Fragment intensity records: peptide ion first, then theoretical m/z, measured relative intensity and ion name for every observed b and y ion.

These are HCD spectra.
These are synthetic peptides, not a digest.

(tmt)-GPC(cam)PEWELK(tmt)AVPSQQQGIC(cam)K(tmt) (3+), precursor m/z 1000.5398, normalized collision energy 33
mz = 287.192, ab = 19, label = b1; mz = 376.276, ab = 31, label = y1; mz = 536.306, ab = 31, label = y2; mz = 544.275, ab = 12, label = b3; mz = 637.840, ab = 19, label = y9^2+; mz = 649.390, ab = 6, label = y3; mz = 706.412, ab = 25, label = y4; mz = 770.370, ab = 12, label = b5; mz = 778.421, ab = 38, label = b9^2+; mz = 813.939, ab = 75, label = b10^2+;
mz = 834.471, ab = 12, label = y5; mz = 863.474, ab = 100, label = b11^2+; mz = 958.064, ab = 6, label = y13^2+; mz = 962.529, ab = 12, label = y6; mz = 1085.492, ab = 6, label = b7; mz = 1177.620, ab = 6, label = y8; mz = 1274.672, ab = 56, label = y9

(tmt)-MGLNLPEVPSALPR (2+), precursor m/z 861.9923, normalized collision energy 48
mz = 175.119, ab = 33, label = y1; mz = 272.172, ab = 42, label = y2; mz = 361.211, ab = 47, label = b1; mz = 385.256, ab = 6, label = y3; mz = 418.232, ab = 72, label = b2; mz = 456.293, ab = 7, label = y4; mz = 531.316, ab = 43, label = b3; mz = 543.325, ab = 2, label = y5; mz = 640.378, ab = 19, label = y6; mz = 645.359, ab = 100, label = b4;
mz = 739.446, ab = 17, label = y7; mz = 758.443, ab = 34, label = b5; mz = 868.489, ab = 1, label = y8; mz = 965.541, ab = 11, label = y9; mz = 984.539, ab = 12, label = b7; mz = 1078.625, ab = 2, label = y10; mz = 1083.607, ab = 1, label = b8; mz = 1192.668, ab = 1, label = y11

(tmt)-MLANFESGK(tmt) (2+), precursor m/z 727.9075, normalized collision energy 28
mz = 361.211, ab = 100, label = b1; mz = 376.276, ab = 22, label = y1; mz = 433.297, ab = 28, label = y2; mz = 474.295, ab = 73, label = b2; mz = 520.329, ab = 78, label = y3; mz = 545.332, ab = 67, label = b3; mz = 649.372, ab = 52, label = y4; mz = 659.375, ab = 54, label = b4; mz = 796.440, ab = 66, label = y5; mz = 806.443, ab = 35, label = b5;
mz = 910.483, ab = 58, label = y6; mz = 935.486, ab = 39, label = b6; mz = 981.520, ab = 62, label = y7; mz = 1022.518, ab = 8, label = b7; mz = 1079.539, ab = 9, label = b8; mz = 1094.604, ab = 50, label = y8

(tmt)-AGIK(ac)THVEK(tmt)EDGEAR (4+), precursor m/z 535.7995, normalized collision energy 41
mz = 175.119, ab = 39, label = y1; mz = 246.156, ab = 100, label = y2; mz = 301.207, ab = 13, label = b1; mz = 321.213, ab = 7, label = b4^2+; mz = 358.229, ab = 48, label = b2; mz = 371.737, ab = 8, label = b5^2+; mz = 375.199, ab = 2, label = y3; mz = 432.220, ab = 77, label = y4; mz = 440.266, ab = 31, label = b6^2+; mz = 466.911, ab = 15, label = y10^3+;
mz = 471.313, ab = 56, label = b3; mz = 488.969, ab = 4, label = b9^3+; mz = 489.800, ab = 6, label = b7^2+; mz = 500.593, ab = 2, label = y11^3+; mz = 517.277, ab = 19, label = y7^2+; mz = 531.984, ab = 4, label = b10^3+; mz = 547.247, ab = 12, label = y5; mz = 554.322, ab = 6, label = b8^2+; mz = 557.295, ab = 3, label = y12^3+; mz = 570.326, ab = 11, label = b11^3+;
mz = 581.799, ab = 57, label = y8^2+; mz = 589.333, ab = 8, label = b12^3+; mz = 613.997, ab = 3, label = y14^3+; mz = 631.333, ab = 71, label = y9^2+; mz = 632.347, ab = 19, label = b13^3+; mz = 641.418, ab = 51, label = b4; mz = 656.026, ab = 3, label = b14^3+; mz = 676.290, ab = 8, label = y6; mz = 699.862, ab = 27, label = y10^2+; mz = 742.466, ab = 31, label = b5;
mz = 750.386, ab = 16, label = y11^2+; mz = 835.439, ab = 4, label = y12^2+; mz = 879.525, ab = 2, label = b6; mz = 920.492, ab = 2, label = y14^2+; mz = 978.593, ab = 1, label = b7; mz = 1162.590, ab = 2, label = y8; mz = 1261.659, ab = 1, label = y9

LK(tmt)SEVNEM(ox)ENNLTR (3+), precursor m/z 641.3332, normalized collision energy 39
mz = 175.119, ab = 56, label = y1; mz = 236.178, ab = 3, label = b2^2+; mz = 276.167, ab = 32, label = y2; mz = 279.694, ab = 5, label = b3^2+; mz = 344.216, ab = 6, label = b4^2+; mz = 389.251, ab = 13, label = y3; mz = 393.750, ab = 3, label = b5^2+; mz = 447.211, ab = 3, label = y7^2+; mz = 450.771, ab = 2, label = b6^2+; mz = 471.349, ab = 72, label = b2;
mz = 503.294, ab = 23, label = y4; mz = 515.293, ab = 6, label = b7^2+; mz = 558.381, ab = 35, label = b3; mz = 617.337, ab = 44, label = y5; mz = 687.424, ab = 100, label = b4; mz = 746.379, ab = 56, label = y6; mz = 786.492, ab = 21, label = b5; mz = 893.415, ab = 15, label = y7; mz = 900.535, ab = 12, label = b6; mz = 1022.457, ab = 9, label = y8;
mz = 1029.578, ab = 4, label = b7; mz = 1136.500, ab = 7, label = y9

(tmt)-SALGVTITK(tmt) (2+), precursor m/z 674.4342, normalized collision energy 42
mz = 317.202, ab = 77, label = b1; mz = 376.276, ab = 54, label = y1; mz = 388.239, ab = 100, label = b2; mz = 477.323, ab = 60, label = y2; mz = 501.323, ab = 46, label = b3; mz = 558.345, ab = 83, label = b4; mz = 590.407, ab = 22, label = y3; mz = 657.413, ab = 43, label = b5; mz = 691.455, ab = 35, label = y4; mz = 758.461, ab = 33, label = b6;
mz = 790.524, ab = 7, label = y5; mz = 847.545, ab = 20, label = y6; mz = 871.545, ab = 8, label = b7; mz = 960.629, ab = 7, label = y7; mz = 972.593, ab = 5, label = b8; mz = 1031.666, ab = 4, label = y8

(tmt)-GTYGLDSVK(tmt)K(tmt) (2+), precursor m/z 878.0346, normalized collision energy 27
mz = 376.276, ab = 32, label = y1; mz = 388.239, ab = 14, label = b2; mz = 551.303, ab = 11, label = b3; mz = 602.887, ab = 11, label = y7^2+; mz = 684.419, ab = 11, label = y8^2+; mz = 690.400, ab = 19, label = b9^2+; mz = 721.408, ab = 14, label = b5; mz = 733.534, ab = 23, label = y2; mz = 734.942, ab = 16, label = y9^2+; mz = 836.435, ab = 100, label = b6;
mz = 919.634, ab = 97, label = y4; mz = 1022.536, ab = 13, label = b8; mz = 1034.661, ab = 11, label = y5; mz = 1204.767, ab = 16, label = y7; mz = 1379.793, ab = 15, label = b9

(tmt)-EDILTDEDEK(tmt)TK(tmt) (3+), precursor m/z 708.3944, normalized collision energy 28
mz = 359.213, ab = 9, label = b1; mz = 376.276, ab = 9, label = y1; mz = 417.794, ab = 18, label = y3^2+; mz = 474.240, ab = 33, label = b2; mz = 477.323, ab = 5, label = y2; mz = 482.316, ab = 100, label = y4^2+; mz = 539.829, ab = 16, label = y5^2+; mz = 587.324, ab = 12, label = b3; mz = 604.350, ab = 62, label = y6^2+; mz = 661.864, ab = 3, label = y7^2+;
mz = 700.408, ab = 7, label = b4; mz = 712.388, ab = 9, label = y8^2+; mz = 768.930, ab = 12, label = y9^2+; mz = 823.930, ab = 7, label = b10^2+; mz = 825.472, ab = 40, label = y10^2+; mz = 874.454, ab = 9, label = b11^2+; mz = 882.985, ab = 8, label = y11^2+; mz = 916.482, ab = 24, label = b6; mz = 1045.525, ab = 4, label = b7; mz = 1160.552, ab = 19, label = b8

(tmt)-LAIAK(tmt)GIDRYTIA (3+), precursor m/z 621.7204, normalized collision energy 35
mz = 203.139, ab = 7, label = y2; mz = 304.187, ab = 4, label = y3; mz = 343.254, ab = 100, label = b1; mz = 414.291, ab = 36, label = b2; mz = 478.339, ab = 28, label = b5^2+; mz = 506.850, ab = 16, label = b6^2+; mz = 527.375, ab = 18, label = b3; mz = 563.392, ab = 32, label = b7^2+; mz = 620.905, ab = 69, label = b8^2+; mz = 623.351, ab = 60, label = y5;
mz = 633.374, ab = 11, label = y9^2+; mz = 668.893, ab = 19, label = y10^2+; mz = 725.435, ab = 15, label = y11^2+; mz = 738.378, ab = 6, label = y6; mz = 760.954, ab = 43, label = y12^2+; mz = 908.484, ab = 10, label = y8

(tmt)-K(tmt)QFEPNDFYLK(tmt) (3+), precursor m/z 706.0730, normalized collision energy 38
mz = 294.218, ab = 8, label = b1^2+; mz = 358.247, ab = 18, label = b2^2+; mz = 376.276, ab = 63, label = y1; mz = 431.781, ab = 28, label = b3^2+; mz = 489.360, ab = 43, label = y2; mz = 496.302, ab = 86, label = b4^2+; mz = 544.829, ab = 8, label = b5^2+; mz = 563.311, ab = 4, label = y7^2+; mz = 587.428, ab = 11, label = b1; mz = 601.850, ab = 12, label = b6^2+;
mz = 652.423, ab = 41, label = y3; mz = 659.364, ab = 100, label = b7^2+; mz = 715.487, ab = 6, label = b2; mz = 732.898, ab = 23, label = b8^2+; mz = 799.492, ab = 34, label = y4; mz = 814.430, ab = 10, label = b9^2+; mz = 862.555, ab = 7, label = b3; mz = 870.972, ab = 6, label = b10^2+; mz = 914.518, ab = 13, label = y5; mz = 991.598, ab = 20, label = b4;
mz = 1028.561, ab = 7, label = y6; mz = 1125.614, ab = 24, label = y7; mz = 1317.720, ab = 4, label = b7

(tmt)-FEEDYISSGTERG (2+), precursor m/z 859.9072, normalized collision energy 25
mz = 232.140, ab = 14, label = y2; mz = 377.239, ab = 10, label = b1; mz = 506.281, ab = 22, label = b2; mz = 606.284, ab = 5, label = y6; mz = 635.324, ab = 14, label = b3; mz = 693.316, ab = 15, label = y7; mz = 750.351, ab = 94, label = b4; mz = 822.391, ab = 28, label = b12^2+; mz = 969.464, ab = 100, label = y9; mz = 1026.498, ab = 30, label = b6;
mz = 1084.491, ab = 9, label = y10; mz = 1113.530, ab = 13, label = b7; mz = 1200.562, ab = 9, label = b8; mz = 1213.533, ab = 18, label = y11; mz = 1342.576, ab = 16, label = y12; mz = 1487.674, ab = 10, label = b11

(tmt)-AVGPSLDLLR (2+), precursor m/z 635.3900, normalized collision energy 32
mz = 175.119, ab = 45, label = y1; mz = 288.203, ab = 4, label = y2; mz = 301.207, ab = 43, label = b1; mz = 400.276, ab = 38, label = b2; mz = 401.287, ab = 89, label = y3; mz = 435.756, ab = 2, label = y8^2+; mz = 457.297, ab = 19, label = b3; mz = 516.314, ab = 3, label = y4; mz = 629.398, ab = 2, label = y5; mz = 641.382, ab = 10, label = b5;
mz = 716.430, ab = 1, label = y6; mz = 754.466, ab = 6, label = b6; mz = 813.483, ab = 14, label = y7; mz = 869.493, ab = 100, label = b7; mz = 870.504, ab = 65, label = y8; mz = 969.573, ab = 31, label = y9; mz = 982.577, ab = 28, label = b8; mz = 1095.661, ab = 18, label = b9

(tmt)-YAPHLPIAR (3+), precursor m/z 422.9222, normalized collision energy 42
mz = 175.119, ab = 20, label = y1; mz = 228.650, ab = 3, label = y4^2+; mz = 246.156, ab = 6, label = y2; mz = 349.695, ab = 3, label = b4^2+; mz = 359.240, ab = 6, label = y3; mz = 393.234, ab = 26, label = b1; mz = 456.293, ab = 39, label = y4; mz = 464.271, ab = 100, label = b2; mz = 561.323, ab = 11, label = b3; mz = 569.377, ab = 5, label = y5;
mz = 698.382, ab = 3, label = b4

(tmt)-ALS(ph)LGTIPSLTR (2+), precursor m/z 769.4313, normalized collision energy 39
mz = 175.119, ab = 59, label = y1; mz = 276.167, ab = 9, label = y2; mz = 301.207, ab = 100, label = b1; mz = 389.251, ab = 6, label = y3; mz = 414.291, ab = 42, label = b2; mz = 476.283, ab = 6, label = y4; mz = 573.336, ab = 50, label = y5; mz = 686.420, ab = 14, label = y6; mz = 787.467, ab = 7, label = y7; mz = 844.489, ab = 25, label = y8;
mz = 957.573, ab = 21, label = y9; mz = 965.527, ab = 1, label = b7